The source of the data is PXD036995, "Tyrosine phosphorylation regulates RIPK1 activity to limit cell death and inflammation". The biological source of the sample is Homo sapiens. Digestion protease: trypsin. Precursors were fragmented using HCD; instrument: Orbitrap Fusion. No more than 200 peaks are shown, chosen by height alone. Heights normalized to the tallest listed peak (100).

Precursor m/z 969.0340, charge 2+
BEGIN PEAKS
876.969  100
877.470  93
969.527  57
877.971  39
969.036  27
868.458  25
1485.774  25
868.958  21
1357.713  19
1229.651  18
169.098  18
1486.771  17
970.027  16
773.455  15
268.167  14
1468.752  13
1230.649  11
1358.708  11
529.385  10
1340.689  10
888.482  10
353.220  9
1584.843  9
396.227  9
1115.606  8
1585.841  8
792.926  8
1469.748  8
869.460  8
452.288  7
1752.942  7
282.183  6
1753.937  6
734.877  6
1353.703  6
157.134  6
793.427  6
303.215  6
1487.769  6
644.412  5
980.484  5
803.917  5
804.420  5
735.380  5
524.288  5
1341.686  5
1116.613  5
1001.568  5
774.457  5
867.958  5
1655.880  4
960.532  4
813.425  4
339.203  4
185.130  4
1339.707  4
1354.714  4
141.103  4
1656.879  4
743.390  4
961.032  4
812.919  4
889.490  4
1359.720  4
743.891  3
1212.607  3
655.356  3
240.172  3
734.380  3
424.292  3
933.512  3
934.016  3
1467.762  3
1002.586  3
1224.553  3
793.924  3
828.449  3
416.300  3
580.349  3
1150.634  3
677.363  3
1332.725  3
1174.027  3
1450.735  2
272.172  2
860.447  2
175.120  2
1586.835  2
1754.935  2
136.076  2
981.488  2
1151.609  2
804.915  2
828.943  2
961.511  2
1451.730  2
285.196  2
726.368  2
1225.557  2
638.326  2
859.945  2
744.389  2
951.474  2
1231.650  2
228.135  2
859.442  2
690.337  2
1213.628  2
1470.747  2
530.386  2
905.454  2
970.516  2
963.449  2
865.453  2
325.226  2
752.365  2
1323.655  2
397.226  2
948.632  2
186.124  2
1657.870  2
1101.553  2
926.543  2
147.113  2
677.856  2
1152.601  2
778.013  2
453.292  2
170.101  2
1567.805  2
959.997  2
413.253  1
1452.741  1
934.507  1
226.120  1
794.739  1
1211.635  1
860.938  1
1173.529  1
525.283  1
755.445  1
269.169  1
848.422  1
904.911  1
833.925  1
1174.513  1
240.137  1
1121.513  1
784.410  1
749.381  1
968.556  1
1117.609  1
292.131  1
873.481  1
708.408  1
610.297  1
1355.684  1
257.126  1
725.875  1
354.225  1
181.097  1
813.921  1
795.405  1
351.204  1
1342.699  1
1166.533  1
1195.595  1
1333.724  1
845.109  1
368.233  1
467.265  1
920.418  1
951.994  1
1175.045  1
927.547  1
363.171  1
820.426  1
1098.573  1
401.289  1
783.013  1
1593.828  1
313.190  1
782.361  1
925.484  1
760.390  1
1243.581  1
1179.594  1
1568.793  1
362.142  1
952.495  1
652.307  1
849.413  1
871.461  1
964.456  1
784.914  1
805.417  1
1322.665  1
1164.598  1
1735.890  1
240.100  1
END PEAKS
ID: ALPAVQQNNLDEDLIRK, probability 0.99
Monoisotopic mass: 1936.0378 Da; Intensity explained: 74%; Bond coverage: 16 of 16; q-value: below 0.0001; Neutral mass: 1936.053 Da; Residues whose order the peaks leave open: none
Matched peaks:
ion	m/z
internal PA-CO	141.103
y1	147.113
a2	157.134
internal PA	169.098
internal PA isotope	170.101
b2	185.130
internal VQ	228.135
internal QQ	257.126
internal PAV	268.167
internal PAV isotope	269.169
b3	282.183
y2	303.215
a4	325.226
b4	353.220
b4 isotope	354.225
internal PAVQ	396.227
internal PAVQ isotope	397.226
y3	416.300
a5	424.292
b5	452.288
b5 isotope	453.292
internal PAVQQ	524.288
y4	529.385
y4 isotope	530.386
b6	580.349
internal PAVQQN	638.326
y5	644.412
b7	708.408
y12-H2O²⁺	734.380
y12-NH3²⁺	734.877
y12-NH3²⁺ isotope	735.380
y12²⁺	743.390
y12²⁺ isotope	743.891
y12²⁺ 2nd isotope	744.389
y6-H2O	755.445
y6	773.455
y6 isotope	774.457
y13-NH3²⁺	784.410
y13-NH3²⁺ isotope	784.914
y13²⁺	792.926
y13²⁺ isotope	793.427
y13²⁺ 2nd isotope	793.924
y14²⁺	828.449
y15-H2O²⁺	867.958
y15-NH3²⁺	868.458
y15-NH3²⁺ isotope	868.958
y15-NH3²⁺ 2nd isotope	869.460
y7-NH3	871.461
y15²⁺	876.969
y15²⁺ isotope	877.470
y15²⁺ 2nd isotope	877.971
y7	888.482
y7 isotope	889.490
y16²⁺	933.512
y16²⁺ isotope	934.016
precursor²⁺	969.036
y8	1001.568
y9	1115.606
y9 isotope	1116.613
y9 2nd isotope	1117.609
b11	1164.598
y10-H2O	1211.635
y10	1229.651
y10 isotope	1230.649
y10 2nd isotope	1231.650
y11-H2O	1339.707
y11-NH3	1340.689
y11-NH3 isotope	1341.686
y11-NH3 2nd isotope	1342.699
y11	1357.713
y11 isotope	1358.708
y11 2nd isotope	1359.720
y12-H2O	1467.762
y12-NH3	1468.752
y12-NH3 isotope	1469.748
y12-NH3 2nd isotope	1470.747
y12	1485.774
y12 isotope	1486.771
y12 2nd isotope	1487.769
y13-NH3	1567.805
y13	1584.843
y13 isotope	1585.841
y13 2nd isotope	1586.835
y14	1655.880
y14 isotope	1656.879
y14 2nd isotope	1657.870
y15	1752.942
y15 isotope	1753.937
y15 2nd isotope	1754.935